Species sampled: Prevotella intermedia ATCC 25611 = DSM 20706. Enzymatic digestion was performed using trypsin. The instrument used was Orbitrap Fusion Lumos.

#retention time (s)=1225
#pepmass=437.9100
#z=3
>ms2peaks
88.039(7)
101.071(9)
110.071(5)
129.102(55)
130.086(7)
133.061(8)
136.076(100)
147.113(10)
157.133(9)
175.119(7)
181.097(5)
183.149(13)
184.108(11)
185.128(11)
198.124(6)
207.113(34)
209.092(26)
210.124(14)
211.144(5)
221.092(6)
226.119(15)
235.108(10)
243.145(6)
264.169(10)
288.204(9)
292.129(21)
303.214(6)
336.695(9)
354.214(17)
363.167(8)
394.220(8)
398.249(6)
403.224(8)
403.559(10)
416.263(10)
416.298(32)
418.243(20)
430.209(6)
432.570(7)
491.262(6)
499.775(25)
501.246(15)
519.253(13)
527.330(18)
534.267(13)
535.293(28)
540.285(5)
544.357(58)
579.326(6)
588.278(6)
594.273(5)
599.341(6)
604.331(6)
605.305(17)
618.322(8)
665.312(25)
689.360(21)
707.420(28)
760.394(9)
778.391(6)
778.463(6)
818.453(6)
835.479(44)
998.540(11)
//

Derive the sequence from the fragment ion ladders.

With m/z 437.9100 and charge 3+, the precursor has a neutral mass of 1310.708 Da.

The y ladder begins at 19.018 (water plus a proton) and is read from the C-terminus:
y1 147.113: +128.095 = K
y2 303.214: +156.101 = R
y3 416.298: +113.084 = L/I
y4 544.357: +128.059 = Q
y5 707.420: +163.063 = Y
y6 778.463: +71.043 = A
y7 835.479: +57.016 = G
y8 998.540: +163.061 = Y
Gap between the last y ion and the whole peptide (MH+): 313.18 = a stretch of undetermined residues

b ladder from the N-terminus, baseline proton = 1.007:
b2 243.145: +242.138 = possibly E + L/I, or K + N
b? 534.267: +291.122 = possibly Q + Y
b? 605.305: +71.038 = A

Joining the ladders at b 243.145 and y 998.540: 71.04 = A

These steps get as far as [242.138 Da]AYGAYQLRK, leaving the gaps open. L = Leu or Ile.

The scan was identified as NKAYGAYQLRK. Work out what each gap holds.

The gap of 242.138 is NK, calculated 242.138.
Whole peptide: calculated 1310.710 Da, measured 1310.708.

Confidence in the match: very high
Explained peaks: y1 147.113, y2 303.214, y3 416.298, y4 544.357, y5 707.420, y5++ 354.214, y6 778.463, y7 835.479, y7++ 418.243, y8 998.540, y8++ 499.775, y9++ 535.293, y10++ 599.341, b2 243.145, b5 534.267, b6 605.305, y1-H2O 129.102, y1-NH3 130.086, y4-NH3 527.330, y4-NH3++ 264.169, y7-NH3 818.453, y8-NH3++ 491.262, b2-NH3 226.119, b6-NH3 588.278, int(AY-CO) 207.113, int(YG) 221.092, int(AY) 235.108, int(YQ) 292.129, int(AYQ) 363.167, int(QLR) 398.249, immonium Q 101.071, immonium Y 136.076
Probably co-isolated: LAAVETNR (2+), giving y1 175.119, b2 185.128, y4 519.253, y5 618.322, y6 689.360, y7 760.394